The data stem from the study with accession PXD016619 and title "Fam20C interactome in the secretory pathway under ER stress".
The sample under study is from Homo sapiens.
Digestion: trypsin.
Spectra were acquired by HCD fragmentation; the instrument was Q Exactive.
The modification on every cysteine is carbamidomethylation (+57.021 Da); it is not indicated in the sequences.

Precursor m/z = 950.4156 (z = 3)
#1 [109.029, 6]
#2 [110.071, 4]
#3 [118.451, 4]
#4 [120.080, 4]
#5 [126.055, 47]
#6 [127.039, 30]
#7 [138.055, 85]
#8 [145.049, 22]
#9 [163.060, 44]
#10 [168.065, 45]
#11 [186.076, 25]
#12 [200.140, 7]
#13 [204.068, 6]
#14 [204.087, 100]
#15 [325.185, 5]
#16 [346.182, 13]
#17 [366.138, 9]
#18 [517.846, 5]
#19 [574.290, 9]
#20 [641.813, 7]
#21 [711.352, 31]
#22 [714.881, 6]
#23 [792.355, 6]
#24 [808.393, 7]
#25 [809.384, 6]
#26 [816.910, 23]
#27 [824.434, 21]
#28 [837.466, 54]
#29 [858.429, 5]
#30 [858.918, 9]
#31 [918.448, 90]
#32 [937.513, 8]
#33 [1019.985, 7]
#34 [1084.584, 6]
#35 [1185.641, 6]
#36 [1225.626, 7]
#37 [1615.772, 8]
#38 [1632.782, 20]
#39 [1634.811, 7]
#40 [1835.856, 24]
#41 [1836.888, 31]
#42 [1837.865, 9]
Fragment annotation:
110.07  immonium H
120.08  immonium F
138.06  oxonium HexNAc fragment
168.07  oxonium HexNAc-2H2O
186.08  oxonium HexNAc-H2O
204.09  oxonium HexNAc
346.18  y3
366.14  oxonium HexHexNAc
574.29  y5
711.35  y6
792.36  b7-NH3
809.38  b7
816.91  Y0²⁺
824.43  y7
918.45  Y1²⁺
937.51  y8
1019.99  Y2²⁺
1084.58  y9
1185.64  y10
Candidate peptides:
1. FGN[+1216.4229]ETFIIHLDNGR | 0.90
PTMs: an N-glycan of composition HexNAc2Hex5 on N3 | Molecular formula: C119H185N23O57 | Calculated mass: 2848.2285 Da | Bond coverage: 7 of 13 | Protein: Extracellular serine/threonine protein kinase FAM20C (FAM20C, Q8IXL6) | Residues whose order the peaks leave open: F1-E4, L10-D11, N12-R14